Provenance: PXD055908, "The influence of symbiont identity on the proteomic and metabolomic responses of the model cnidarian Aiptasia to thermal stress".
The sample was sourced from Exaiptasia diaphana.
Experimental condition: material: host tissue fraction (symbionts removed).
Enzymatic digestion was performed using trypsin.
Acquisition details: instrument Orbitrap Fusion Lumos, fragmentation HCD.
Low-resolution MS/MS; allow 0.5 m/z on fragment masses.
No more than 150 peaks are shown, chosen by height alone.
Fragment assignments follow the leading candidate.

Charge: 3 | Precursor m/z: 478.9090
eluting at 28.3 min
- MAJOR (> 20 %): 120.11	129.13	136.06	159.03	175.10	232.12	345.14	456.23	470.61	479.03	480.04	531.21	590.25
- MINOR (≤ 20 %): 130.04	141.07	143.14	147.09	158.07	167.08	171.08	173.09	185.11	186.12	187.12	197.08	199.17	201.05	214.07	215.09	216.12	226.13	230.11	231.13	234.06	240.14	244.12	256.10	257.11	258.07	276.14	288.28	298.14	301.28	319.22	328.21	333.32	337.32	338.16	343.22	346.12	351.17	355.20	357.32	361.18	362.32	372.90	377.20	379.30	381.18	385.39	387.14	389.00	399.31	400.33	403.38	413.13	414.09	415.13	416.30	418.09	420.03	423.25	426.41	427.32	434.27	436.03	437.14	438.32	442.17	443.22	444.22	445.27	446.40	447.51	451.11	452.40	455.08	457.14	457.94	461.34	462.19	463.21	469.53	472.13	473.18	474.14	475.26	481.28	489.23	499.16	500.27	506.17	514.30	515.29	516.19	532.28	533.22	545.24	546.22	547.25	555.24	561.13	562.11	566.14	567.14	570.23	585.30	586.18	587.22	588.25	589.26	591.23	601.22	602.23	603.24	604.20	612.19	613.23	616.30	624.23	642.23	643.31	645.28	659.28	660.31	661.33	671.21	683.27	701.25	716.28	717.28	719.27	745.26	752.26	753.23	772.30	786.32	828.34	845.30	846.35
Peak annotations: 175.10 -> y1+ +R, 232.12 -> y2+ +G, 345.14 -> y3+ +L, 474.14 -> y4+ +E, 545.24 -> y5+ +A, 659.28 -> y6+ +N, 845.30 -> y7+ +E[+57.0215], 423.25 -> y7++, 361.18 -> b3+ +GRF, 462.19 -> b4+ +T, 590.25 -> b5+ +Q, 602.23 -> b10++, 444.22 -> b4-H2O+, 120.11 -> immonium F, 591.23 -> b5+ 13C
Hits:
* GRFTQE[+57.0215]NAELGR (less likely)
* GRFTQENAE[+57.0215]LGR (less likely)
Positional isomers that this scan does not fully resolve.
Measured neutral mass: 1433.705 Da